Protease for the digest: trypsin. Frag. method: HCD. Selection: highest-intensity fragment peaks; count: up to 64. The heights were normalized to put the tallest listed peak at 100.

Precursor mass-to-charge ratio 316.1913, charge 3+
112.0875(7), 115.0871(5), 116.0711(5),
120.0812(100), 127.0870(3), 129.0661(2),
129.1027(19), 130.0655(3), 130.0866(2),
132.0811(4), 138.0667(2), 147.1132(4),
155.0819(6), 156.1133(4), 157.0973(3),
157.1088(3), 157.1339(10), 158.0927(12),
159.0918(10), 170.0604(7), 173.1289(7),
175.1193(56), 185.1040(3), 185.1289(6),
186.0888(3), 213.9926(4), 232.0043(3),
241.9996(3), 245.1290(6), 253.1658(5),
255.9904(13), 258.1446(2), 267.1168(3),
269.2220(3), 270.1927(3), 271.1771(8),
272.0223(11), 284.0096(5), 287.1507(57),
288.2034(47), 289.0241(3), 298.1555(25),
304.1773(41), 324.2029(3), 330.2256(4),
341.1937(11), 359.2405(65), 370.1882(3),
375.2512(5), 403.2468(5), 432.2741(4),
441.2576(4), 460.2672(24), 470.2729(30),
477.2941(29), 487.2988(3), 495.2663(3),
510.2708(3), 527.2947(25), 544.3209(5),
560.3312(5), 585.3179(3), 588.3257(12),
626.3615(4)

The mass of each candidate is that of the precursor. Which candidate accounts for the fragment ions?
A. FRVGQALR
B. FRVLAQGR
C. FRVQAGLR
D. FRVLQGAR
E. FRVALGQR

A - FRVGQALR.

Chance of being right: 99%
Marked peaks:
Imm-R-NH3: 112.0875
Imm-F: 120.0812
internal-VG-CO: 129.1027
internal-VG: 157.0973
y_1-H2O: 157.1088
internal-AL-CO: 157.1339
y_1-NH3: 158.0927
y_1: 175.1193
internal-AL: 185.1289
internal-GQ: 186.0888
y_2-H2O: 270.1927
y_2-NH3: 271.1771
b_2-NH3: 287.1507
y_2: 288.2034
b_2: 304.1773
y_3: 359.2405
a_3: 375.2512
b_3: 403.2468
a_4: 432.2741
internal-RVGQ: 441.2576
b_4: 460.2672
y_4-NH3: 470.2729
y_4: 487.2988
y_5-NH3: 527.2947
y_5: 544.3209
a_5: 560.3312
b_5: 588.3257
y_6-NH3: 626.3615